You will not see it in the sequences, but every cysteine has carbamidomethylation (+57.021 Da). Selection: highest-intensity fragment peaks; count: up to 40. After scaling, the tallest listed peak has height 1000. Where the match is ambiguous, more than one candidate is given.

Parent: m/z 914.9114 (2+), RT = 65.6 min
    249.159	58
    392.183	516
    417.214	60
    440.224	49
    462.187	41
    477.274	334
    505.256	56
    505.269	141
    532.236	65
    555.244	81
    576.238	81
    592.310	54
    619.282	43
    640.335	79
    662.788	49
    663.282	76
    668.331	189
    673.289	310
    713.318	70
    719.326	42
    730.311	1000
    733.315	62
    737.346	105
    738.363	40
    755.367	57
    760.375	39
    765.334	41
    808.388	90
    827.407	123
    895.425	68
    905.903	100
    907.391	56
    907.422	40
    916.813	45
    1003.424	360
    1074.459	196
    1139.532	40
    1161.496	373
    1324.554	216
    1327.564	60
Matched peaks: 462.19: y_4 | 576.24: y_5 | 673.29: y_6 | 730.31: y_7 | 1003.42: y_9 | 1074.46: y_10 | 1161.50: y_11 | 1324.55: y_12 | 662.79: y_12++ | 719.33: y_13++ | 392.18: b_3 | 505.27: b_4 | 668.33: b_5 | 755.37: b_6 | 737.35: b_6-H2O | 808.39: b_7-H2O | 895.43: b_8-H2O | 249.16: a_2 | 477.27: a_4 | 640.34: a_5 | 905.90: prec-H2O++
Assignment: YIDIYSASWGPNDDGR - 99%
Modifications: none
Precursor error: +1.0 ppm
Matched intensity: 80%
Observed mass: 1827.808 Da

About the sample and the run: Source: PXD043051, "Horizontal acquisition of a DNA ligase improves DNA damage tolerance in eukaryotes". Sample species: Adineta vaga. The proteins had been digested by trypsin. The experiment used timsTOF Pro as its mass spectrometer.